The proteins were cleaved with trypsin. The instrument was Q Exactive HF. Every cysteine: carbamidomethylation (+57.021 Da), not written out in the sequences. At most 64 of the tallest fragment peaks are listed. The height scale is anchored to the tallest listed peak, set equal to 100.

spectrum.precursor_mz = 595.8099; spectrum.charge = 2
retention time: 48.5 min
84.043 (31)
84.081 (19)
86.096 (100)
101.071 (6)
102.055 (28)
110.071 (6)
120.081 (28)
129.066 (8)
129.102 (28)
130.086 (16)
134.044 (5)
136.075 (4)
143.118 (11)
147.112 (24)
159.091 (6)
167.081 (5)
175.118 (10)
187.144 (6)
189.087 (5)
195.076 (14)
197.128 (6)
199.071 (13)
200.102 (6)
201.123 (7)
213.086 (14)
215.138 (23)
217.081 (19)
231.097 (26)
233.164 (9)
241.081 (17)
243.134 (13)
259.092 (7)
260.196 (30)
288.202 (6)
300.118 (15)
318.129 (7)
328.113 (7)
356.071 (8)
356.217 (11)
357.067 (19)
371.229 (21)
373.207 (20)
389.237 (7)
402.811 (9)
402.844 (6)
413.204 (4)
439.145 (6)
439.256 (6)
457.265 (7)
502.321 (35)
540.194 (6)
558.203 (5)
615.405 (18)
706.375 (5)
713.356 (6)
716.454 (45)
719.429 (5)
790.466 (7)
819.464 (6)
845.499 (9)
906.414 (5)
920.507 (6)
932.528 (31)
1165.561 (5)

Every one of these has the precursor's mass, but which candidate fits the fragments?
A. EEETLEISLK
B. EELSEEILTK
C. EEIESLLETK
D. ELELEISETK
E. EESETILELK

Choice E (EESETILELK). The b and y ions that match come to 4 for A, 3 for B, 3 for C, 3 for D and 9 for E.

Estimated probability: 0.99
Labelled peaks:
ion	m/z
E-H2O immonium	84.04
K-NH3 immonium	84.08
L/I immonium	86.10
a(1)	102.06
y(1)-H2O	129.10
y(1)-NH3	130.09
y(1)	147.11
int. TI-CO	187.14
int. ES-CO	189.09
int. TI-H2O	197.13
int. ES-H2O	199.07
int. TI	215.14
int. ES	217.08
a(2)	231.10
b(2)-H2O	241.08
int. LE	243.13
b(2)	259.09
y(2)	260.20
a(3)	318.13
b(3)-H2O	328.11
int. ILE	356.22
y(3)-H2O	371.23
y(3)	389.24
int. ETIL	457.27
y(4)	502.32
b(5)-H2O	558.20
y(5)	615.41
y(6)	716.45
y(7)	845.50
y(8)	932.53
Probable second peptide in the scan: TGITLVYAPEK [z=2] - b(4) 373.21, y(6) 706.38, b(8) 819.46, y(8) 920.51